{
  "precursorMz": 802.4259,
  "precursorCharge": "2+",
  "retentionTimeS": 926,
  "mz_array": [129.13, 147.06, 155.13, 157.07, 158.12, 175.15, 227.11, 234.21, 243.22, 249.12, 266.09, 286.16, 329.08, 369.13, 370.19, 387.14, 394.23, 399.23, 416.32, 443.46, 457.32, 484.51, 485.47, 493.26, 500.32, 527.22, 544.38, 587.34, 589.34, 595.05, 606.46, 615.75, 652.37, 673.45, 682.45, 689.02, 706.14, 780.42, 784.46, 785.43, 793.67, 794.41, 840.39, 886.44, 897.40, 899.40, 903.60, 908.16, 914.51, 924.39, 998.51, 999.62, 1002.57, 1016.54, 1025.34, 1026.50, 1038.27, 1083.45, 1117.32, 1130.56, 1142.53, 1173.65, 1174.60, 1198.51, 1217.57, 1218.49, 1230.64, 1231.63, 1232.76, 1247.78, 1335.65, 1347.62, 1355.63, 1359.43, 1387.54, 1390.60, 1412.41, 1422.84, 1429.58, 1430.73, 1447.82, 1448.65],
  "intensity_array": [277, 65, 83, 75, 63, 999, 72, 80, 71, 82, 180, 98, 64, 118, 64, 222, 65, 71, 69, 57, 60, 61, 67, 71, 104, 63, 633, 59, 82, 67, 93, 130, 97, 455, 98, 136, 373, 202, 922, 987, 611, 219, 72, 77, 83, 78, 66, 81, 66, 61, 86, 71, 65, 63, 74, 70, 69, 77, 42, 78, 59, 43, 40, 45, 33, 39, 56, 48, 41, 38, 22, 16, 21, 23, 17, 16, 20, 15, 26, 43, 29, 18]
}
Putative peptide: RLSSSSATLLNSPDR
Reliability: 98%
Modified residues: none
Molecular formula: C65H114N22O25
Monoisotopic mass: 1602.8325 Da
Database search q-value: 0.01
Protein match: Ensconsin (Map7, O88735)
Location: 198-212
Ion assignments: 129.13 is a1; 157.07 is y1-18; 175.15 is y1; 329.08 is a3; 369.13 is y3-18; 387.14 is y3; 416.32 is a4; 689.02 is b7; 793.67 is p-18^2; 794.41 is p-17^2; 886.44 is b9-17; 897.40 is y8-18; 903.60 is b9; 998.51 is b10-18; 1016.54 is b10; 1130.56 is b11; 1142.53 is y11-18; 1217.57 is b12; 1230.64 is y12-17; 1231.63 is y12-17+i; 1247.78 is y12; 1430.73 is y14-17; 1447.82 is y14; 1448.65 is y14+i

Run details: Material from Mus musculus was analysed. Sample details: strain: TX1072 female embryonic stem cell line or derived clone; material: embryonic stem cell nuclear extract; extract: anti-FLAG immunoprecipitation, on-bead digest. Proteins were proteolysed with trypsin. Instrument used: Orbitrap Fusion. Fragmentation used: HCD. Low-resolution MS/MS; allow 0.5 m/z on fragment masses.